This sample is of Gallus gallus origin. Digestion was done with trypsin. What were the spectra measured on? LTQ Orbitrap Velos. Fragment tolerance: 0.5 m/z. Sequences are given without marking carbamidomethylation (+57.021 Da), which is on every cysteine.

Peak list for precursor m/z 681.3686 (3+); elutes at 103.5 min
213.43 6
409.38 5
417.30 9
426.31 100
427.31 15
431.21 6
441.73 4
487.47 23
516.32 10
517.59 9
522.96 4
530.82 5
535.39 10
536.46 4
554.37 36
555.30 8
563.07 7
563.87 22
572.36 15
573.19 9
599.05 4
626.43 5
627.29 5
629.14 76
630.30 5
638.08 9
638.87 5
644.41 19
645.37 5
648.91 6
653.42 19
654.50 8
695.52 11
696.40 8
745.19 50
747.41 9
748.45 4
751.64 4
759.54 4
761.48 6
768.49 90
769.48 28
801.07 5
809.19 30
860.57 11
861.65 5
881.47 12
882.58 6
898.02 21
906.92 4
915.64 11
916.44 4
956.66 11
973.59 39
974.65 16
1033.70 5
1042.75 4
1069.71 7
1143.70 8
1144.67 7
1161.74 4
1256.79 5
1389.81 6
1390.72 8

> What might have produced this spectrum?
LVYENQLISTIDVQPGPR
P(correct): 99%
Also possible: none

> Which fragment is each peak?
y4 at 426.31, y4 13C at 427.31, b8^2 at 487.47, b9^2 at 530.82, y10^2 at 535.39, y5 at 554.37, y5 13C at 555.30, b10-H2O^2 at 572.36, b11-H2O^2 at 629.14, b11^2 at 638.08, y6 at 653.42, y6 13C at 654.50, b12^2 at 695.52, b13^2 at 745.19, b6 at 747.41, b6 13C at 748.45, y7 at 768.49, b14^2 at 809.19, b7 at 860.57, b7 13C at 861.65, y8 at 881.47, y8 13C at 882.58, y16^2 at 915.64, b8 at 973.59, b8 13C at 974.65, y10 at 1069.71, b10-H2O at 1143.70, b10 at 1161.74, b11-H2O at 1256.79, b12 at 1389.81

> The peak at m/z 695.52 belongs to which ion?
What appears at m/z 695.52 is b12^2, namely the first 12 residues (LVYENQLISTID), charge 2+.

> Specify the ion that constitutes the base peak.
mz=426.31; ion=y4; description=the last 4 residues (PGPR), charge 1+

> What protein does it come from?
Zona pellucida glycoprotein 1 (ZP1, A0A8V0Z7G6), residues 755 to 772.